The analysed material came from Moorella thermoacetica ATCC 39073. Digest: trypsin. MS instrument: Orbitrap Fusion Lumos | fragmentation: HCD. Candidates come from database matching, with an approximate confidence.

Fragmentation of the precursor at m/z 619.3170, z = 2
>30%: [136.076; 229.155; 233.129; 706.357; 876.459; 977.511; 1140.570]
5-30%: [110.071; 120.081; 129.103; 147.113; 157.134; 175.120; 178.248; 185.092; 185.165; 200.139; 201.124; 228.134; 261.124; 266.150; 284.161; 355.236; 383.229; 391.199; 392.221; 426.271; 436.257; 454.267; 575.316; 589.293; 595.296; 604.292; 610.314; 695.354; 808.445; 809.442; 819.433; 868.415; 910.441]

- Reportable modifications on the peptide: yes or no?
  No, none.

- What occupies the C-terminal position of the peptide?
  It is arginine (R).

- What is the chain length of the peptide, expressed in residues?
  Residues: 11.

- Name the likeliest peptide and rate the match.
  PYTGIMSELAR [99%]

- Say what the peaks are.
  imm. Y: 136.08
y1: 175.12
a2: 233.13
b2: 261.12
y5: 575.32
precursor-H2O(2+): 610.31
y6: 706.36
y7: 819.43
y8: 876.46
y9: 977.51
y10: 1140.57

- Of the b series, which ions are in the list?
  b2.

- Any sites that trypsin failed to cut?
  There are none.

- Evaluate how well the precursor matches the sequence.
  With a calculated m/z of 619.3159, the error comes to +1.8 ppm.

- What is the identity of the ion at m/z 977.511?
  Ion y9 is the peak at m/z 977.511: the last 9 residues (TGIMSELAR), charge 1+.